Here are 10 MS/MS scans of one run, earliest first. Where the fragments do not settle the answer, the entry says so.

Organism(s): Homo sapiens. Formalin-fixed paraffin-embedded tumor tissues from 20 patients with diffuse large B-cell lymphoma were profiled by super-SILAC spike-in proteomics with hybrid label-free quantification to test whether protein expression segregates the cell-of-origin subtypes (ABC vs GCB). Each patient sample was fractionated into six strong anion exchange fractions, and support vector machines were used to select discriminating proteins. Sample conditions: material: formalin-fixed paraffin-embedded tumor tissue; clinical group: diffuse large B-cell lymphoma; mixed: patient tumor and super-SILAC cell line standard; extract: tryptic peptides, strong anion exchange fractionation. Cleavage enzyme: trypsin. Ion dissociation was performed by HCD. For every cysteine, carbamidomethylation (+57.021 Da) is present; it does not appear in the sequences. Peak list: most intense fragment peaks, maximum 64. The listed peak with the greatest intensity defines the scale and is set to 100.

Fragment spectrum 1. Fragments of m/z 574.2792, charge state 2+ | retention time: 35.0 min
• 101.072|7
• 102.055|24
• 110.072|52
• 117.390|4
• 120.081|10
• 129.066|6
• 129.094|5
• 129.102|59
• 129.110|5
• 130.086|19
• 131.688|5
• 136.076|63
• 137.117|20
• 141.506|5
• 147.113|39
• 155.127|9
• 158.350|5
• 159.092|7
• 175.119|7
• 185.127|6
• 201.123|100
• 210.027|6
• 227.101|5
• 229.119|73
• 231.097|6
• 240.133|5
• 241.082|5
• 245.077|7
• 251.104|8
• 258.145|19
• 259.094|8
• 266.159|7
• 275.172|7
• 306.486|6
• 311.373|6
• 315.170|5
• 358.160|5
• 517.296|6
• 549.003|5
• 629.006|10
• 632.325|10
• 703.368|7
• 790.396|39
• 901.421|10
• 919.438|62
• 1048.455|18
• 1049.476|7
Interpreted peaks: a(2) (201.123) | b(2) (229.119) | y(8) (919.438) | y(1)-H2O (129.102) | y(1) (147.113) | y(7) (790.396) | immonium E (102.055) | y(2)-NH3 (258.145) | y(1)-NH3 (130.086) | y(5) (632.325) | y(8)-H2O (901.421) | internal Q[Deamidated]E (259.094) | y(6) (703.368) | immonium Q (101.072) | y(2) (275.172) | internal DE (245.077) | y(4) (517.296) | internal Q[Deamidated]E-CO (231.097) | internal Q[Deamidated]E-H2O (241.082) | b(3) (358.160)
Rank 1: VQ[Deamidated]ESADELQK [0.99]
Theoretical neutral mass: 1146.5404 Da | Bonds covered: 7 of 9 | Source protein: ADP-ribosylation factor 5 (ARF5, P84085)

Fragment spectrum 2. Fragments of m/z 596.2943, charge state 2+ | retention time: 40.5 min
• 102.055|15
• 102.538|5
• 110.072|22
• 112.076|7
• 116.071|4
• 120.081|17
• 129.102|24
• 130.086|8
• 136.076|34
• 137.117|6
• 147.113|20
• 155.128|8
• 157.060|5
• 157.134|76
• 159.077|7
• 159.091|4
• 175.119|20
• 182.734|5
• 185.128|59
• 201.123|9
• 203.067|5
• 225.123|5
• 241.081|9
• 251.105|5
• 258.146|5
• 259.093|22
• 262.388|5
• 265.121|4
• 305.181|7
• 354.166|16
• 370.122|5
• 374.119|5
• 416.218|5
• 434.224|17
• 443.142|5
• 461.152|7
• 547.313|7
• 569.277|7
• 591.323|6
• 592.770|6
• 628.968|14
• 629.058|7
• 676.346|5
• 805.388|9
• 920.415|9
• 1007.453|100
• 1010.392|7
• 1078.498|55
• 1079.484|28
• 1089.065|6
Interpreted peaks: y(9) (1007.453) | a(2) (157.134) | b(2) (185.128) | y(10) (1078.498) | y(1)-H2O (129.102) | internal EE (259.093) | y(1) (147.113) | y(4) (434.224) | immonium E (102.055) | y(7) (805.388) | y(8) (920.415) | internal EE-H2O (241.081) | y(1)-NH3 (130.086) | internal AS (159.077) | y(3) (305.181) | internal SDEE (461.152) | y(5) (547.313) | y(4)-H2O (416.218) | y(6) (676.346) | internal DEE (374.119) | internal SD (203.067)
Rank 1: IASDEEIQ[Deamidated]GTK [0.99]
Theoretical neutral mass: 1190.5667 Da | Bonds covered: 9 of 10 | Source protein: Palladin (PALLD, Q8WX93)

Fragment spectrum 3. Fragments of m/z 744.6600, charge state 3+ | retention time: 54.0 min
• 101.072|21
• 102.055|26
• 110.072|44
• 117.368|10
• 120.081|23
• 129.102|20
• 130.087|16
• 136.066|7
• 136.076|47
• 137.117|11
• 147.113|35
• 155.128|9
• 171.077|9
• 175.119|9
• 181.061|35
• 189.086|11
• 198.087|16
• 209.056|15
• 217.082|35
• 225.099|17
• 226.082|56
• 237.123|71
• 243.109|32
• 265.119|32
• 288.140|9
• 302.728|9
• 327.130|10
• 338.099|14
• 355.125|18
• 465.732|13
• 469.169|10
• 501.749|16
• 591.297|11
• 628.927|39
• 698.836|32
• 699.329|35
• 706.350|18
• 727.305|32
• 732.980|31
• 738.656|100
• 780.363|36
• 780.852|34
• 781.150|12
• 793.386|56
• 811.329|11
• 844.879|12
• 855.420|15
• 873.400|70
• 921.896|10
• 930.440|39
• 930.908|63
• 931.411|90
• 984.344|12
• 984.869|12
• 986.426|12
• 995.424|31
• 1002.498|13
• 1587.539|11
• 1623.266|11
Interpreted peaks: prec-H2O 3+ (738.656) | y(16) 2+ 13C (931.411) | internal YT-CO (237.123) | y(15) 2+ (873.400) | y(16) 2+ (930.908) | b(2)-NH3 (226.082) | y(7) (793.386) | immonium Y (136.076) | immonium H (110.072) | y(8) (930.440) | y(13) 2+ (780.363) | y(1) (147.113) | internal TD (217.082) | internal YT (265.119) | b(2) (243.109) | y(12) 2+ (698.836) | y(17) 2+ (995.424) | immonium E (102.055) | a(1) (101.072) | y(1)-H2O (129.102) | y(6) (706.350) | b(3)-NH3 (355.125) | b(2)-H2O (225.099) | y(1)-NH3 (130.087) | y(8) 2+ (465.732) | y(14) 2+ (844.879) | y(17)-H2O 2+ (986.426) | internal TD-CO (189.086) | y(16)-H2O 2+ (921.896) | b(4)-H2O (469.169)
Rank 1: QNEN[Deamidated]GEYTDHLHSASCQIK [0.99]
Theoretical neutral mass: 2230.9549 Da | Bonds covered: 10 of 18 | Source protein: Upstream-binding protein 1 (UBP1, Q9NZI7)

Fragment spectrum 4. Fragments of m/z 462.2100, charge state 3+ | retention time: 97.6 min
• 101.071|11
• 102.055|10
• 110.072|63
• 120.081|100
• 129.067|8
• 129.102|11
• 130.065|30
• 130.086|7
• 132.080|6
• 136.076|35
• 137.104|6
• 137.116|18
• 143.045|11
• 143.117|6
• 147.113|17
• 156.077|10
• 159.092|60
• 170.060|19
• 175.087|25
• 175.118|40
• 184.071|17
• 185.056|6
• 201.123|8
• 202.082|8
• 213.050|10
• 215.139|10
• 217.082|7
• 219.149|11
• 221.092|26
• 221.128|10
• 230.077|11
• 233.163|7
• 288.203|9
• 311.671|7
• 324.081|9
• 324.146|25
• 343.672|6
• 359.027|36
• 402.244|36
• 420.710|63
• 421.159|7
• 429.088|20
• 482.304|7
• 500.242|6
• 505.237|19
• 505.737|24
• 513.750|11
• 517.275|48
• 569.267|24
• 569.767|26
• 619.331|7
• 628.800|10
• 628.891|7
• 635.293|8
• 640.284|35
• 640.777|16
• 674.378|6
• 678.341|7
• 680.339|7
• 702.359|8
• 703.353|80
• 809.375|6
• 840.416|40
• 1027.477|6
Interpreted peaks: y(5) (703.353) | immonium H (110.072) | y(6) 2+ (420.710) | immonium W (159.092) | y(4) (517.275) | y(6) (840.416) | y(1) (175.118) | y(3) (402.244) | y(8)-NH3 2+ 13C (569.767) | internal WH (324.146) | y(8)-NH3 2+ (569.267) | y(7)-NH3 2+ 13C (505.737) | y(7)-NH3 2+ (505.237) | y(7) 2+ (513.750) | b(2) (230.077) | immonium Q (101.071) | b(2)-NH3 (213.050) | y(2) (288.203) | a(2) (202.082) | y(9) 2+ (635.293) | y(4)-NH3 (500.242)
Rank 1: NDQWHWDNIR selected as M+1 [0.85]
Theoretical neutral mass: 1382.6116 Da | Bonds covered: 9 of 9 | Source protein: Rho-associated protein kinase 2 (ROCK2, O75116)

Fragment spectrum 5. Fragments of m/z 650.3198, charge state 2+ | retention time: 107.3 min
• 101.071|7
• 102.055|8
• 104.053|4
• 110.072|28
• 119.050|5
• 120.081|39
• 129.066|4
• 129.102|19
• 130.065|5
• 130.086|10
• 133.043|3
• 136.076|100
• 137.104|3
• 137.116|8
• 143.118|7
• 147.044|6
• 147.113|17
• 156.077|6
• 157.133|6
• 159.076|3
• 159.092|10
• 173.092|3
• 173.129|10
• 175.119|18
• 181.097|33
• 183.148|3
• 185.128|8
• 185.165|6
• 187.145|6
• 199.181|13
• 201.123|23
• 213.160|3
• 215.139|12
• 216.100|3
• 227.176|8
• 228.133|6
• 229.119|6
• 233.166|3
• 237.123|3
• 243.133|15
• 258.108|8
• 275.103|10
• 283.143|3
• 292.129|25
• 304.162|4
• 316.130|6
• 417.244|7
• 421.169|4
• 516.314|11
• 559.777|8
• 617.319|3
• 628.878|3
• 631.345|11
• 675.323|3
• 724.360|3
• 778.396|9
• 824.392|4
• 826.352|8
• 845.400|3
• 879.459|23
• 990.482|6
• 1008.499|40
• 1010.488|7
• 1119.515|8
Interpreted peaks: immonium Y (136.076) | y(8) (1008.499) | immonium F (120.081) | b(2) (292.129) | y(7) (879.459) | y(1) (175.119) | internal IE (243.133) | internal IE-CO (215.139) | y(5) (631.345) | y(4) (516.314) | b(2)-NH3 (275.103) | y(9)-H2O 2+ (559.777) | internal QE (258.108) | immonium E (102.055) | immonium Q (101.071) | y(3) (417.244) | y(8)-H2O (990.482) | internal VI-CO (185.165) | y(2) (304.162) | b(3) (421.169) | internal VI (213.160)
Rank 1: YQETFN[Deamidated]VIER [0.99]
Theoretical neutral mass: 1298.6143 Da | Bonds covered: 7 of 9 | Source protein: Delta(3,5)-Delta(2,4)-dienoyl-CoA isomerase, mitochondrial (ECH1, Q13011)

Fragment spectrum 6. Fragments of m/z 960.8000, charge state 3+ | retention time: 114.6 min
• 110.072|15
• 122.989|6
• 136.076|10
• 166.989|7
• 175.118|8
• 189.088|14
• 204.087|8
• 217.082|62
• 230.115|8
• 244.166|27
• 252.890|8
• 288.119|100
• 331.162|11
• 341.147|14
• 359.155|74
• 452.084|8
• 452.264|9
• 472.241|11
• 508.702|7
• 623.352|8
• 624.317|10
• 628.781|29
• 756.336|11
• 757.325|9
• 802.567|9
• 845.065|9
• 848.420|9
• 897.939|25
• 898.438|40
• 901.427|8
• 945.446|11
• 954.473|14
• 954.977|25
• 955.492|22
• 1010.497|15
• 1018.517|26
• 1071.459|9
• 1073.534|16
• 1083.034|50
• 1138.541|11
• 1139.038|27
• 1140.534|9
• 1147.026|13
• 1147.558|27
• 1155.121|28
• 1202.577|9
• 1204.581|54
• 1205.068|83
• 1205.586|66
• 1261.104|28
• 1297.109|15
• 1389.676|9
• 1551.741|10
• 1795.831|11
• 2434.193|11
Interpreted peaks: b(3) (288.119) | b(4) (359.155) | b(2) (217.082) | y(21) 2+ (1204.581) | y(19) 2+ (1083.034) | y(16) 2+ 13C (898.438) | y(22) 2+ (1261.104) | y(20)-NH3 2+ 13C (1139.038) | y(2) (244.166) | y(18) 2+ (1018.517) | y(17) 2+ 13C (954.977) | y(16) 2+ (897.939) | y(9) (1073.534) | immonium H (110.072) | a(2) (189.088) | y(17) 2+ (954.473) | b(4)-H2O (341.147) | y(20)-NH3 2+ (1138.541) | a(4) (331.162) | b(5) (472.241) | immonium Y (136.076) | y(13) (1551.741) | y(4) (452.264) | y(10) (1202.577)
Rank 1: SEAALDQEQITAAYSVEHNQLEAHPK selected as M+1 [0.65]; or SEAALDQ[Deamidated]EQITAAYSVEHNQLEAHPK [0.20]
Source protein: Protein PRRC2C (PRRC2C, Q9Y520)

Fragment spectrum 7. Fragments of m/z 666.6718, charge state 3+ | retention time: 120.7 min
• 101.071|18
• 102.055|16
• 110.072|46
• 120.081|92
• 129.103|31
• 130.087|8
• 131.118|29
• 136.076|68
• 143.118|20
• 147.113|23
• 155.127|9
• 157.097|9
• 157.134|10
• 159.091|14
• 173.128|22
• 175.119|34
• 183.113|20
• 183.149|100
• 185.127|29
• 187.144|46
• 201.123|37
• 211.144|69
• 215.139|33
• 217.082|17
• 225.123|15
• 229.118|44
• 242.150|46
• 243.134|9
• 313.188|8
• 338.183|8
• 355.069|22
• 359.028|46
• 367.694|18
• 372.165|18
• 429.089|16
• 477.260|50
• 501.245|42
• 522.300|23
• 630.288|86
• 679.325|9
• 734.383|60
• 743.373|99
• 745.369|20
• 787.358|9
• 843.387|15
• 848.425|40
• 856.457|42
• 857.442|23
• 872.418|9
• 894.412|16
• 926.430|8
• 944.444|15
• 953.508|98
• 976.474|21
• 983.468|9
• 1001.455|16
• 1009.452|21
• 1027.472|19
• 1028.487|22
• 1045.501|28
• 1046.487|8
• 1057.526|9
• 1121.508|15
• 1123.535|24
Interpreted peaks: y(5) (743.373) | y(7) (953.508) | y(4) (630.288) | immonium Y (136.076) | y(7) 2+ (477.260) | b(2) (242.150) | immonium H (110.072) | y(6) (856.457) | y(3) (501.245) | y(1) (175.119) | b(9) (1045.501) | internal AYH (372.165) | immonium Q (101.071) | immonium E (102.055) | b(8) (944.444) | b(2)-NH3 (225.123) | b(8)-H2O (926.430) | b(3) (313.188) | y(2) (338.183)
Rank 1: LQAYHTQ[Deamidated]TTPLIEYYR [0.99]
Theoretical neutral mass: 1996.9894 Da | Bonds covered: 10 of 15 | Source protein: Adenylate kinase 2, mitochondrial (AK2, P54819)

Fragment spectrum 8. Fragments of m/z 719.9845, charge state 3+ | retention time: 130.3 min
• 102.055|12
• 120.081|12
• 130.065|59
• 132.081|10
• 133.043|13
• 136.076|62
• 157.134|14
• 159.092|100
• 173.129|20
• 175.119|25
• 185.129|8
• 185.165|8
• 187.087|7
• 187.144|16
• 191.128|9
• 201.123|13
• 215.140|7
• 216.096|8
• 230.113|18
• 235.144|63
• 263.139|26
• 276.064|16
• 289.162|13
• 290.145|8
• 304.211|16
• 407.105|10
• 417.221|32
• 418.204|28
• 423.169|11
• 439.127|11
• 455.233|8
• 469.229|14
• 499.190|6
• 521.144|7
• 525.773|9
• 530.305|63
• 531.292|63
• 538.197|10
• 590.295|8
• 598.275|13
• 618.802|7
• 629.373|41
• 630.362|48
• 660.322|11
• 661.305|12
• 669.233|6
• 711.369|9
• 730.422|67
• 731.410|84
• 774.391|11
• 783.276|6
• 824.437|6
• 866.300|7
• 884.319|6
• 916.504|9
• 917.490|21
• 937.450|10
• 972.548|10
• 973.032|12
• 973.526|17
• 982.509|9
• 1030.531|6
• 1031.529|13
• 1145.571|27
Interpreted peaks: immonium W (159.092) | y(6) (730.422) | a(2) (235.144) | y(4) (530.305) | immonium Y (136.076) | y(5) (629.373) | y(3) (417.221) | y(10) (1145.571) | b(2) (263.139) | y(1) (175.119) | internal TV-CO (173.129) | y(8) (973.526) | internal CD (276.064) | immonium C(cam) (133.043) | internal TV (201.123) | y(2) (289.162) | immonium E (102.055) | internal YCD (439.127) | b(3) (423.169) | internal CDM (407.105) | b(4) (538.197) | y(7) (916.504) | b(6) (783.276) | b(5) (669.233)
Rank 1: VYCDMNTEN[Deamidated]GGWTVIQNR [0.95]
Theoretical neutral mass: 2156.9255 Da | Bonds covered: 14 of 17 | Source protein: Fibrinogen beta chain (FGB, P02675)

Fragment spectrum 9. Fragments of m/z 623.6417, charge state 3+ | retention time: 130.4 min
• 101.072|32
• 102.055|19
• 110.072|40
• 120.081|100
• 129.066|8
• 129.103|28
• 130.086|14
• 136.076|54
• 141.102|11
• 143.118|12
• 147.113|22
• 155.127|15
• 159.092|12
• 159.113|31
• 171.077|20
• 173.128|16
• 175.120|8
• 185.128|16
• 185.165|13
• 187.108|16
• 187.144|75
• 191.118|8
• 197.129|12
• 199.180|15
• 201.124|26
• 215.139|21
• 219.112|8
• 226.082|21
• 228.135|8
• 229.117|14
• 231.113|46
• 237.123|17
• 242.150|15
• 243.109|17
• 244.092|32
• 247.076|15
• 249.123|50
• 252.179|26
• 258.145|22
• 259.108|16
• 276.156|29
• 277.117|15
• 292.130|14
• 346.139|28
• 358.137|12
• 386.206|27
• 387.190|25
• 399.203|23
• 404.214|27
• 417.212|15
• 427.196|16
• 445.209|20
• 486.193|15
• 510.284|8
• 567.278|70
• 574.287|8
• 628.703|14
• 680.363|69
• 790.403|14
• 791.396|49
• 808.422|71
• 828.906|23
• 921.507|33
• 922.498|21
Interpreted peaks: immonium F (120.081) | y(6) (808.422) | y(4) (567.278) | y(5) (680.363) | immonium Y (136.076) | a(2) (249.123) | y(6)-NH3 (791.396) | y(7) (921.507) | internal NE (244.092) | immonium Q (101.072) | internal SV-CO (159.113) | y(2) (276.156) | b(3)-H2O (346.139) | y(1)-H2O (129.103) | y(3) (404.214) | y(3)-H2O (386.206) | y(3)-NH3 (387.190) | y(2)-H2O (258.145) | y(1) (147.113) | internal NE-H2O (226.082) | b(4)-H2O (445.209) | a(1) (102.055) | internal NQ (243.109) | b(2)-H2O (259.108) | internal SV (187.108) | b(2) (277.117) | internal NENQ (486.193) | internal QL (242.150) | y(1)-NH3 (130.086) | y(6)-H2O (790.403) | internal YQ (292.130) | internal NEN (358.137)
Rank 1: EFSVNENQLQLYQEK [0.99]
Theoretical neutral mass: 1867.8952 Da | Bonds covered: 8 of 14 | Source protein: 1-phosphatidylinositol 4,5-bisphosphate phosphodiesterase gamma-2 (PLCG2, P16885)

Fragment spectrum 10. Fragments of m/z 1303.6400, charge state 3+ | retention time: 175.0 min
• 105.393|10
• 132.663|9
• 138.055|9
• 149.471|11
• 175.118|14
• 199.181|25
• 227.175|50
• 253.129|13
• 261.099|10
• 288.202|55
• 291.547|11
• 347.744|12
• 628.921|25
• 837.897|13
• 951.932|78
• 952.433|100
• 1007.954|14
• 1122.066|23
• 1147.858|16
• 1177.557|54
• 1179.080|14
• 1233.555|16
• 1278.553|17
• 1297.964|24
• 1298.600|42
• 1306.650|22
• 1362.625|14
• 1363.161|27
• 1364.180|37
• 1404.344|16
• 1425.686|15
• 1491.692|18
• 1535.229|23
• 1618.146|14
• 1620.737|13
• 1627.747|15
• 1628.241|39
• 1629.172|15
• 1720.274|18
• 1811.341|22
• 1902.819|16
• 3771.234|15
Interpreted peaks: y(17) 2+ 13C (952.433) | y(17) 2+ (951.932) | y(2) (288.202) | y(21) 2+ (1177.557) | b(2) (227.175) | y(32) 2+ (1628.241) | a(2) (199.181) | prec-NH3 3+ (1297.964) | y(30) 2+ (1535.229) | b(36) 2+ (1811.341) | y(29) 2+ (1491.692) | y(11) (1233.555) | y(27)-H2O 2+ (1425.686) | y(1) (175.118)
Rank 1: LLLEGQGESGGGSLGAQ[Deamidated]PLLQPSHYGQSGISMSHMDLR [0.55]